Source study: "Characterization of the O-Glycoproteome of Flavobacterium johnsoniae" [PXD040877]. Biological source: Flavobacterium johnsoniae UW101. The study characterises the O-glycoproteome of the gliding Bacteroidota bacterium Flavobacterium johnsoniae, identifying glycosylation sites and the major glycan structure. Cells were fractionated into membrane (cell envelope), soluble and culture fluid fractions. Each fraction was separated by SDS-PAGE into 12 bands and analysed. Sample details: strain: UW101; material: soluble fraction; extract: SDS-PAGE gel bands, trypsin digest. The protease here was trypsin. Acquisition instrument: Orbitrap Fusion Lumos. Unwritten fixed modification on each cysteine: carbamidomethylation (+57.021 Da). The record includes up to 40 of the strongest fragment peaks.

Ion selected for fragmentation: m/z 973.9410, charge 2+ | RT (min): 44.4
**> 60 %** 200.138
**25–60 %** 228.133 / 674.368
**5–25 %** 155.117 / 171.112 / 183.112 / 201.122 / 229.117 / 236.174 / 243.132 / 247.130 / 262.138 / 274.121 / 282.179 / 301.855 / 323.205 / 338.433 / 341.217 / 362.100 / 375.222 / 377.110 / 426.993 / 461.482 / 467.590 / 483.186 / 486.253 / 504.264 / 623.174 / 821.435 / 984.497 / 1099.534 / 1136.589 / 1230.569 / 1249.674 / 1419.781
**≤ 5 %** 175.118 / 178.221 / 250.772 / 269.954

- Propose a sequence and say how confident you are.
  NLICTDMDYFGIEIDK
How sure: near certain, 99%

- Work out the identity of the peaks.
  262.138 → y2
375.222 → y3
504.264 → y4
674.368 → y6
821.435 → y7
984.497 → y8
1099.534 → y9
1230.569 → y10
228.133 → b2
341.217 → b3
486.253 → y4-H2O
323.205 → b3-H2O
200.138 → a2
171.112 → int(GI)
201.122 → int(ID-CO)
229.117 → int(ID)
243.132 → int(IE)
274.121 → int(IC)
362.100 → int(DMD)
377.110 → int(CTD)
483.186 → int(DYFG)